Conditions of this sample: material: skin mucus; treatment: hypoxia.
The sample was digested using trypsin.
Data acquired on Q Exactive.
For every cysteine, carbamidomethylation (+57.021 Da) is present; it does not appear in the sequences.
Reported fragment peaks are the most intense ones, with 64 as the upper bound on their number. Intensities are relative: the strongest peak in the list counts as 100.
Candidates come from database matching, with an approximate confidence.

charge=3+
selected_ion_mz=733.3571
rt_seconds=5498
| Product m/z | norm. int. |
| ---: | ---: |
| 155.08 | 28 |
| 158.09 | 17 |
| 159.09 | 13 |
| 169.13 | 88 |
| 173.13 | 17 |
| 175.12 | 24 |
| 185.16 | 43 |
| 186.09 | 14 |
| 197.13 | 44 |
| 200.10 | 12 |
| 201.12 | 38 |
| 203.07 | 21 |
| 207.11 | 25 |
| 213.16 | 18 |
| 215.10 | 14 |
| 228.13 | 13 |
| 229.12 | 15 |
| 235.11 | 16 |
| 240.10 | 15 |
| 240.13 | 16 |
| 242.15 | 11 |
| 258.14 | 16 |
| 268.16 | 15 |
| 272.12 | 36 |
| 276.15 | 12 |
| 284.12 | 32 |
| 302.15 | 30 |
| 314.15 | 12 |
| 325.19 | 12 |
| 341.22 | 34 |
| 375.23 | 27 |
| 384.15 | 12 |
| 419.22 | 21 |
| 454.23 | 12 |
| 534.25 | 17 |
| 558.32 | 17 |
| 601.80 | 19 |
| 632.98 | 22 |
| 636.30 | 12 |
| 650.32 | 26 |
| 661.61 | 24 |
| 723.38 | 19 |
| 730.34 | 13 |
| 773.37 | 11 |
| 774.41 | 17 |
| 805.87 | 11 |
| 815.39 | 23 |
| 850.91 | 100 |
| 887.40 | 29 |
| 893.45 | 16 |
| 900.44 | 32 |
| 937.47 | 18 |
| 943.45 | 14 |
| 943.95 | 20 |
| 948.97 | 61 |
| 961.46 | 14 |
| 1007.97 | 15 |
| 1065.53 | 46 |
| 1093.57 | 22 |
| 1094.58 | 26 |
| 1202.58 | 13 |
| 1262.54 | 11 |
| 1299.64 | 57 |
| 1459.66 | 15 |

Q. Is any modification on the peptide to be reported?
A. Nope.

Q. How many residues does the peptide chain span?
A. Residues: 21.

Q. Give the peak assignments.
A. 175.12: y1 +R, 375.23: y3 +SL, 774.41: y7, 937.47: y8 +Y, 1065.53: y10 +GA, 1202.58: y11 +H, 601.80: y11++, 1299.64: y12 +P, 650.32: y12++, 1459.66: y13 +C, 730.34: y13++, 815.39: y15++ +GL, 850.91: y16++ +A, 900.44: y17++ +V, 948.97: y18++ +P, 632.98: y18+++, 203.07: b2 +DS, 158.09: y1-NH3, 284.12: b3-H2O, 228.13: int. VAG, 242.15: int. AGL, 268.16: int. PVA, 325.19: int. PVAG, 341.22: int. VAGL

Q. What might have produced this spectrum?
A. {"DSVPVAGLCPHGAYGVQDSLR": "99%"}